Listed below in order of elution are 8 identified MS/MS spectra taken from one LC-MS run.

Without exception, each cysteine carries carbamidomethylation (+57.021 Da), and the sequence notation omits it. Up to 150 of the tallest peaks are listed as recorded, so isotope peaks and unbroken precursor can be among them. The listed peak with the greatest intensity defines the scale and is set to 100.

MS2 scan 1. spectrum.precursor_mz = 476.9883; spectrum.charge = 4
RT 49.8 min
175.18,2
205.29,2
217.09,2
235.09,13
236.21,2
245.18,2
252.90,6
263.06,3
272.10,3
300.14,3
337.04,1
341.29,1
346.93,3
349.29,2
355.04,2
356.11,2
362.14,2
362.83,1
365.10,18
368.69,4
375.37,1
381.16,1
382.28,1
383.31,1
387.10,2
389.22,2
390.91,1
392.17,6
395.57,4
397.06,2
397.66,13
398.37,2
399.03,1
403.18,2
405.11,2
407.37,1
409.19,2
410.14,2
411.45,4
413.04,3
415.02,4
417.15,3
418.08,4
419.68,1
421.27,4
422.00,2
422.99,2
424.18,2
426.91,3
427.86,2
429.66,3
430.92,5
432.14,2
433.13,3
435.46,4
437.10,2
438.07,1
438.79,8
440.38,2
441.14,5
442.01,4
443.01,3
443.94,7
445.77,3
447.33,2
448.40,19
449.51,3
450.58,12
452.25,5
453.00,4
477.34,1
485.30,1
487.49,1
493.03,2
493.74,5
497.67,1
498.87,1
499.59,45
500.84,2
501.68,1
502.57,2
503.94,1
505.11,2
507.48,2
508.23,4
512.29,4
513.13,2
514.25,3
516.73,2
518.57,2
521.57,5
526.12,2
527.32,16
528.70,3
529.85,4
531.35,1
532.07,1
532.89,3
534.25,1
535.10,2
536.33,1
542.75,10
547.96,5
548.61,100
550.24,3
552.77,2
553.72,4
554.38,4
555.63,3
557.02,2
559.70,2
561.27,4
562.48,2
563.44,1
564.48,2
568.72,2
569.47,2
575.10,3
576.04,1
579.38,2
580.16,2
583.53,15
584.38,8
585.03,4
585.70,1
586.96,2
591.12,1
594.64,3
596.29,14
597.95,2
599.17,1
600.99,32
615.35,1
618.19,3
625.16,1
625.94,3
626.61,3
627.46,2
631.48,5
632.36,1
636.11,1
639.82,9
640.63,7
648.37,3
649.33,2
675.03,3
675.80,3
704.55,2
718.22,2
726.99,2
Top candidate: DFM[Oxidation]FSAPTKEPTKHPR (confident)
Calculated mass: 1903.9251 Da
Neutral mass: 1903.924 Da
Fragment annotation: {"235.09": "a2", "263.06": "b2", "272.10": "y2", "397.66": "y10^3", "410.14": "b3", "448.40": "b8-H2O^2", "450.58": "y12^3", "499.59": "y13^3 or b13^3", "548.61": "y14^3", "596.29": "y10^2"}

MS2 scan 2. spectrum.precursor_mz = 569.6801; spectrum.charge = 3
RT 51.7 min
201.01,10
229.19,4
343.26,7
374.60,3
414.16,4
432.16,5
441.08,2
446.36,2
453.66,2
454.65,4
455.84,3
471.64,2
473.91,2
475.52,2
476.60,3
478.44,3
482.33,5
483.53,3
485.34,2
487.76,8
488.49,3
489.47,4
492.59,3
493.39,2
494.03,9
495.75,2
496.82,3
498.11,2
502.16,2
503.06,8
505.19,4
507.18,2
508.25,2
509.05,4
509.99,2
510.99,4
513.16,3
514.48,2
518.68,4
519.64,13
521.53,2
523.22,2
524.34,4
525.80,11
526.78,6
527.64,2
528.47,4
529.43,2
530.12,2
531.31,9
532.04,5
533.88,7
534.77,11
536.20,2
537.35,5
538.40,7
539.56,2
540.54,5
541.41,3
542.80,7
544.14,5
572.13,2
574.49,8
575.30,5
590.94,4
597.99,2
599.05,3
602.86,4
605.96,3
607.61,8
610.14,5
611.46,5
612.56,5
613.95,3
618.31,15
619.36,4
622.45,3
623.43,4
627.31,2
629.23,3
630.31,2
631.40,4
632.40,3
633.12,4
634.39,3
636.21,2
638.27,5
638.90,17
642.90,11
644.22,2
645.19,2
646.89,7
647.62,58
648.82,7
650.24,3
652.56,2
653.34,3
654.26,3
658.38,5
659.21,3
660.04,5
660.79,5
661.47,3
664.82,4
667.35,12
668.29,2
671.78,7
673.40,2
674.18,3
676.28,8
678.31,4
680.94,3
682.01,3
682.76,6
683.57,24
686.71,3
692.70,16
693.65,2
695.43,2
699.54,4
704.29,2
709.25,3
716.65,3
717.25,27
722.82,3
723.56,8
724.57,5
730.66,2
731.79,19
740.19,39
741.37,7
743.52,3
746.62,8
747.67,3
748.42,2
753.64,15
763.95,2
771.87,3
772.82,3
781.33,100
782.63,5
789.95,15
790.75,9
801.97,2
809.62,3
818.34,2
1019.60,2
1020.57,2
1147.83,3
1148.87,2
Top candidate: DLNAPKIQRPSVIKK (confident)
Calculated mass: 1706.0203 Da
Neutral mass: 1706.018 Da
Fragment annotation: {"201.01": "a2", "229.19": "b2", "343.26": "b3", "494.03": "y13^3 or b5-NH3", "534.77": "y9^2", "574.49": "y5", "647.62": "y11^2", "717.25": "b13^2", "740.19": "y13^2", "781.33": "b14^2"}

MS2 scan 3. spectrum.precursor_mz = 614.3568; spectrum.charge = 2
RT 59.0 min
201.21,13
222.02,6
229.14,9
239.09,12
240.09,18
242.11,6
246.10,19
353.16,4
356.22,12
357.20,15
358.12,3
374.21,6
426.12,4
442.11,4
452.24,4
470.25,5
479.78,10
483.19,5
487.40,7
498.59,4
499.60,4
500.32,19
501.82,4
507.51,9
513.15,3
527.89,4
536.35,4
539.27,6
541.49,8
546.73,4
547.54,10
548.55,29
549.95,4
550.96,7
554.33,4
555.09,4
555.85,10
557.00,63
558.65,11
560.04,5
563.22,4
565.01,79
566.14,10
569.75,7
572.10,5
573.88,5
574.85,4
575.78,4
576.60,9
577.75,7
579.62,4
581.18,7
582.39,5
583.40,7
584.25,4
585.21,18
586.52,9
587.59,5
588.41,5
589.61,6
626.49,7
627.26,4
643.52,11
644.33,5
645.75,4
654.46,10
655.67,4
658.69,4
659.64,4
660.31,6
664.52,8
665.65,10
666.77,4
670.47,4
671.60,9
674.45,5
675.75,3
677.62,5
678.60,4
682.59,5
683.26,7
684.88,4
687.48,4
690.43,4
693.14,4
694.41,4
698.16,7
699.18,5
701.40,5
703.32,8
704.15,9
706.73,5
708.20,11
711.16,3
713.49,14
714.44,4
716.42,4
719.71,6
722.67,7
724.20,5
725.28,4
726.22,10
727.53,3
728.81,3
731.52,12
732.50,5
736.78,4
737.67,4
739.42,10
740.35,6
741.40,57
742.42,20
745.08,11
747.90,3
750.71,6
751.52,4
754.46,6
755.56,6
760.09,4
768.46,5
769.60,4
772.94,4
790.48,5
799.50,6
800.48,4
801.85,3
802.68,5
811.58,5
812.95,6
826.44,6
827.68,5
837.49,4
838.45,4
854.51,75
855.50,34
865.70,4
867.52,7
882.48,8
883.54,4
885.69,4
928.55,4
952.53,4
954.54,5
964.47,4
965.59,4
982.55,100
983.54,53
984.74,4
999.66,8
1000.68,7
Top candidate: DLAERGVIQKV (confident)
Calculated mass: 1226.6983 Da
Neutral mass: 1226.699 Da
Fragment annotation: {"201.21": "a2", "229.14": "b2", "246.10": "y2", "356.22": "y3-H2O", "357.20": "y3-NH3", "358.12": "y3-NH3+i", "374.21": "y3", "487.40": "y4", "500.32": "y9^2", "557.00": "y10^2", "585.21": "b5", "586.52": "y5", "643.52": "y6", "644.33": "y6+i", "741.40": "b7", "742.42": "b7+i", "799.50": "y7", "854.51": "b8", "855.50": "b8+i", "928.55": "y8", "982.55": "b9", "983.54": "b9+i", "999.66": "y9"}

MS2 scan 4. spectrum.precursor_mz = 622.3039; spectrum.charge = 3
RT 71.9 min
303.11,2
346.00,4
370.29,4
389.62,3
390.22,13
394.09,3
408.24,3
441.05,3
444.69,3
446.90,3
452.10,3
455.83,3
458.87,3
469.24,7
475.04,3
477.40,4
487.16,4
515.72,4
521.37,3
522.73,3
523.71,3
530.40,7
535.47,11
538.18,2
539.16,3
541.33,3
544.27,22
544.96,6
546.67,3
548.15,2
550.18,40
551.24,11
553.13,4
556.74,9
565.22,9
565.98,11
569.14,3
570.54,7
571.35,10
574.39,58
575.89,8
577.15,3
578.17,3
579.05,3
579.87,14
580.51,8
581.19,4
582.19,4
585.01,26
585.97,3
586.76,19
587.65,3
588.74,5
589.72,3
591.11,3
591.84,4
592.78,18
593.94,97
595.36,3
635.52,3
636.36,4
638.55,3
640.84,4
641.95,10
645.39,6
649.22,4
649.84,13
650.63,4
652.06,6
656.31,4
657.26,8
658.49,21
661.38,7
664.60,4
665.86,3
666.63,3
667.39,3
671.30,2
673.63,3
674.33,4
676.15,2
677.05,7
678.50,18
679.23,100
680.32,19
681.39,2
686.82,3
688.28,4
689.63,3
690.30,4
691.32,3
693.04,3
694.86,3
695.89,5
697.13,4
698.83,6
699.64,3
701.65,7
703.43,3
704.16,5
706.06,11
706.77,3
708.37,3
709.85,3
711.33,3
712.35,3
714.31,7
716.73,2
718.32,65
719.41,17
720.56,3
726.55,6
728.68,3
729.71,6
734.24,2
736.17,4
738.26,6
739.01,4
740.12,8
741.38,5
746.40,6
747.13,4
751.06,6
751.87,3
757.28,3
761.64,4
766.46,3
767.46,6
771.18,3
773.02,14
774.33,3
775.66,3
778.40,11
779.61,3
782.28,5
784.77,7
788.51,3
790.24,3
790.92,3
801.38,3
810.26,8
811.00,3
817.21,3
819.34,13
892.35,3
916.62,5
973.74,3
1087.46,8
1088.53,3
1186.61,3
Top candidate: DLGRYLPTGNVECSGRA (confident)
Calculated mass: 1863.8897 Da
Neutral mass: 1863.890 Da
Fragment annotation: {"390.22": "y4", "535.47": "b10-H2O^2", "544.27": "b10^2", "550.18": "y5", "551.24": "y5+i", "565.22": "y11-H2O^2", "574.39": "y11^2", "585.01": "b11-H2O^2", "592.78": "b16^3", "593.94": "b11^2", "658.49": "b12^2", "679.23": "y6", "680.32": "y6+i", "718.32": "b6", "719.41": "b6+i", "773.02": "b14-H2O^2", "778.40": "y7", "819.34": "y15^2", "892.35": "y8", "1087.46": "b10", "1088.53": "b10+i", "1186.61": "b11"}

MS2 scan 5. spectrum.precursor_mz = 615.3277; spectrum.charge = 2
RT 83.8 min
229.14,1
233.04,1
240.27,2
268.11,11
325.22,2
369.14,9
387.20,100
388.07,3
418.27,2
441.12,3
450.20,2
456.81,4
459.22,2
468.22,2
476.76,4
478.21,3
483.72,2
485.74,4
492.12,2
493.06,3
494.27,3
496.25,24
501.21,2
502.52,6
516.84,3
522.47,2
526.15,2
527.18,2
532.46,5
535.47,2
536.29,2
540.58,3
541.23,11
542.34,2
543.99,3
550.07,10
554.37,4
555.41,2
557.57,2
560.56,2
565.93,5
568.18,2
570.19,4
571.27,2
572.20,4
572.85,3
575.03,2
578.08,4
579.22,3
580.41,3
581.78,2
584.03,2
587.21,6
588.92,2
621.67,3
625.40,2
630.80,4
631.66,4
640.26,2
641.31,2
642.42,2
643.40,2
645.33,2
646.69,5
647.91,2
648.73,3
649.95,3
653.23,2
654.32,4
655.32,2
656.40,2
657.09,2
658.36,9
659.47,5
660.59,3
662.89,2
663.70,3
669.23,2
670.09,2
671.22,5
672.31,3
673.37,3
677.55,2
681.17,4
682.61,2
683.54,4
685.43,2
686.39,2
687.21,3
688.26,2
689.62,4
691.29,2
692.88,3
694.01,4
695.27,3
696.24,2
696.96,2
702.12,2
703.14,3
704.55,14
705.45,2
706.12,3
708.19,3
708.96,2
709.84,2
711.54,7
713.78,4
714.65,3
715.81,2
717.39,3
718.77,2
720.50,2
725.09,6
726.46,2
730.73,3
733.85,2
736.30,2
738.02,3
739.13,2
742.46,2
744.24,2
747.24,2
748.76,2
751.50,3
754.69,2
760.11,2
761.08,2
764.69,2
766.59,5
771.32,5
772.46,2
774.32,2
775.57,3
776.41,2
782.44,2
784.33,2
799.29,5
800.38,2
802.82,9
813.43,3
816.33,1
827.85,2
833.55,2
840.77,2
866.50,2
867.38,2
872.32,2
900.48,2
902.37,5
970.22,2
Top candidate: DLTELARNGQL (fairly confident)
Calculated mass: 1228.6412 Da
Neutral mass: 1228.641 Da
Fragment annotation: {"441.12": "b4-H2O", "550.07": "b10^2", "572.20": "b5", "587.21": "y5", "658.36": "y6", "799.29": "b7", "800.38": "b7+i"}

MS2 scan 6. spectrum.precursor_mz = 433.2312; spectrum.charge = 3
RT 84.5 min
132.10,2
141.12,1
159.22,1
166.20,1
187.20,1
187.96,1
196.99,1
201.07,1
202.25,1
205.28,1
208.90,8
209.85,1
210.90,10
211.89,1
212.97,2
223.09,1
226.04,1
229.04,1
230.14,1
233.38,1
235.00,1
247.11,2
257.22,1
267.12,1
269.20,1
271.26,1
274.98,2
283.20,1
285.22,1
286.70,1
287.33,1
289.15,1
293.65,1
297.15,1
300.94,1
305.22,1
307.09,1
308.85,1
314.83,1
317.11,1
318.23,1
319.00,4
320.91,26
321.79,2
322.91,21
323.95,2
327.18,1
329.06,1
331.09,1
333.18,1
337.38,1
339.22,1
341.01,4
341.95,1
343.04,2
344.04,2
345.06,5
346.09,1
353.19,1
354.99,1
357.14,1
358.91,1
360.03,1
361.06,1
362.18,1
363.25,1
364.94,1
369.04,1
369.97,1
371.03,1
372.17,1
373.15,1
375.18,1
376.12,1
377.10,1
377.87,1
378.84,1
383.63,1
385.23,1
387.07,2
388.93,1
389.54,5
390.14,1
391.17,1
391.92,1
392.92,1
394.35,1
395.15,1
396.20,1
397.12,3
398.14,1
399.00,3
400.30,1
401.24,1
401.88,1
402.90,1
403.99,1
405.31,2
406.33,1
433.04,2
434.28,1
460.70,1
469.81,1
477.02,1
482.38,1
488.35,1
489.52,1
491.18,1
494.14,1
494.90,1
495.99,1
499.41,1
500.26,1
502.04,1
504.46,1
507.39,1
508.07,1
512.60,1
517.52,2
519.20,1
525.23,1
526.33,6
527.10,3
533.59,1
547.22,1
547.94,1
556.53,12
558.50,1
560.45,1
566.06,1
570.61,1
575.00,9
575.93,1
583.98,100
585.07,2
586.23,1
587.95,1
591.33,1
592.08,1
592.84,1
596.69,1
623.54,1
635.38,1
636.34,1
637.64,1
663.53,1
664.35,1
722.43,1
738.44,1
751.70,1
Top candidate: DANKFSKFIDI (fairly confident)
Calculated mass: 1296.6714 Da
Neutral mass: 1296.672 Da
Fragment annotation: {"247.11": "y2", "526.33": "b9^2", "556.53": "y9^2", "575.00": "b10-H2O^2", "583.98": "b10^2"}

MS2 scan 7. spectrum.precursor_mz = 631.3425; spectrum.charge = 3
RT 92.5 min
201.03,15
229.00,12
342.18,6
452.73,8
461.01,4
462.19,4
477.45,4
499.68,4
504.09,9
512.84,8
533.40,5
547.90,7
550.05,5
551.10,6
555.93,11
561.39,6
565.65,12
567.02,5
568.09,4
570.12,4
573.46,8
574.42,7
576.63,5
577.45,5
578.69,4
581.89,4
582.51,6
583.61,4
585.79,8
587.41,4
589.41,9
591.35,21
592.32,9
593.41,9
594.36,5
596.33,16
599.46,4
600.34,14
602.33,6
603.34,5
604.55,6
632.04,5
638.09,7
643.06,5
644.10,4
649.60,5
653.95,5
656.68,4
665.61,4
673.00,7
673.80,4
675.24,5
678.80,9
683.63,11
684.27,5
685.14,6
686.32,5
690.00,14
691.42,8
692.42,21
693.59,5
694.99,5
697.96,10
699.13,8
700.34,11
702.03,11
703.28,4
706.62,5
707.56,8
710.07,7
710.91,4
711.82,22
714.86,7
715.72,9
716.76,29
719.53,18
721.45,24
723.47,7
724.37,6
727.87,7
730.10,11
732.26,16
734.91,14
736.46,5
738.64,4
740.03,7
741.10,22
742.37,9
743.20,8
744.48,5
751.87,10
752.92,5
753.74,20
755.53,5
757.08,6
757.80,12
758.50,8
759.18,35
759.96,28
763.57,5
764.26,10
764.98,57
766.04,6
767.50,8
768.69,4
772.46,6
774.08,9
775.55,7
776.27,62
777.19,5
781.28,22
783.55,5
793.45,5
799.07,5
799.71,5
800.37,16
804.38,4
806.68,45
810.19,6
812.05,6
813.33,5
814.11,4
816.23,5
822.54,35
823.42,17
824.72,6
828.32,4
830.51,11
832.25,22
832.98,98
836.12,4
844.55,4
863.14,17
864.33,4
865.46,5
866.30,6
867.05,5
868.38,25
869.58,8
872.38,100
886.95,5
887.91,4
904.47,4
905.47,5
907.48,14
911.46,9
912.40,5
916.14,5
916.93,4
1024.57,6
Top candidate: DLLEKTPNISAKLGYVM (confident)
Calculated mass: 1891.0125 Da
Neutral mass: 1891.006 Da
Fragment annotation: {"201.03": "a2", "229.00": "b2", "342.18": "b3", "512.84": "b9^2", "692.42": "y6-H2O", "693.59": "y6-H2O+i", "700.34": "b6", "741.10": "b14^2", "776.27": "y14^2", "781.28": "y7", "822.54": "b15^2", "863.14": "b16-H2O^2", "868.38": "y8", "872.38": "b16^2", "911.46": "b8", "912.40": "b8+i", "1024.57": "b9"}

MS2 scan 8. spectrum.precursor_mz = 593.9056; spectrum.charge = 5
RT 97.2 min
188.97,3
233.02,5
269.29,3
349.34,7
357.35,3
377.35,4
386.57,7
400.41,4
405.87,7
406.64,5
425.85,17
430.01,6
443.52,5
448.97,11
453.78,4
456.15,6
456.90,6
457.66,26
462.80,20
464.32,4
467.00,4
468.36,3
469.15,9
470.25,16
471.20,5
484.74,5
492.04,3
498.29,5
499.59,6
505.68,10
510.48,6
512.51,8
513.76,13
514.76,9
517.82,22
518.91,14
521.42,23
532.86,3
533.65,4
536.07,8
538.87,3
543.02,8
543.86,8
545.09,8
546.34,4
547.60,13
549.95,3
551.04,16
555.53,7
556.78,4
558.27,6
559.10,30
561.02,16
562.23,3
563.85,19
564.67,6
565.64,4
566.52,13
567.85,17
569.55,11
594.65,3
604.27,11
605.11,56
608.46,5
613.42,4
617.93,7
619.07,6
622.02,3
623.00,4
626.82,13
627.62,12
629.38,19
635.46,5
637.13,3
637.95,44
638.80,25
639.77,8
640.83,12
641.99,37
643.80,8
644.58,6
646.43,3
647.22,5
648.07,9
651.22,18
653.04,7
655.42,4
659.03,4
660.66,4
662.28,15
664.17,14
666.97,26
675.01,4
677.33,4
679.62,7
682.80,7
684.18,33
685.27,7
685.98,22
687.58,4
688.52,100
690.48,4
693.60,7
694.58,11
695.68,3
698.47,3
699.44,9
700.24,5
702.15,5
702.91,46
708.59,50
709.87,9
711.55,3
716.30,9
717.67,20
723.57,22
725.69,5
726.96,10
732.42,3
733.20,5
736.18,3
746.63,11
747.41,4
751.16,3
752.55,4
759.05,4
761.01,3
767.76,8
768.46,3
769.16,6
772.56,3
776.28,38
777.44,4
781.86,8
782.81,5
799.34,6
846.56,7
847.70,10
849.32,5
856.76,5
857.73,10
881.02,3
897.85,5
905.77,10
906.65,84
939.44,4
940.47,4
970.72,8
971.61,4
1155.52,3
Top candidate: DTSTRTHNLEPYFESFINNLRRRV (confident)
Calculated mass: 2964.4955 Da
Neutral mass: 2964.492 Da
Fragment annotation: {"513.76": "b9^2", "517.82": "y12^3", "626.82": "b11^2", "637.95": "y10^2", "662.28": "b6", "699.44": "y5", "700.24": "y5+i", "708.59": "b12^2", "776.28": "y12^2", "799.34": "b7", "857.73": "y13^2", "1155.52": "b10"}

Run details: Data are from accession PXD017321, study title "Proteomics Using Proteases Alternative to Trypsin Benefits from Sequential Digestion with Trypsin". The sample was sourced from Schizosaccharomyces pombe OY26. The study compares proteases alternative to trypsin (elastase, AspN, GluC, chymotrypsin, proteinase K), alone or in sequential digestion with trypsin, for protein identification and sequence coverage in fission yeast whole cell lysates. The runs deposited here are replicate digests of one lysate with AspN or GluC. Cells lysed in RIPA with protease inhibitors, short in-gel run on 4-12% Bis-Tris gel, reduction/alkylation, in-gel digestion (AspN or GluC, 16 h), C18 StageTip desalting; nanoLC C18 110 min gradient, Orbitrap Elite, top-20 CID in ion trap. Sample details: strain: oy26; material: whole cell lysate; extract: in-gel digest with AspN. The enzyme used for digestion was Asp-N. The instrument was LTQ Orbitrap Elite, and the fragmentation method was CID. Fragment tolerance: 0.5 m/z.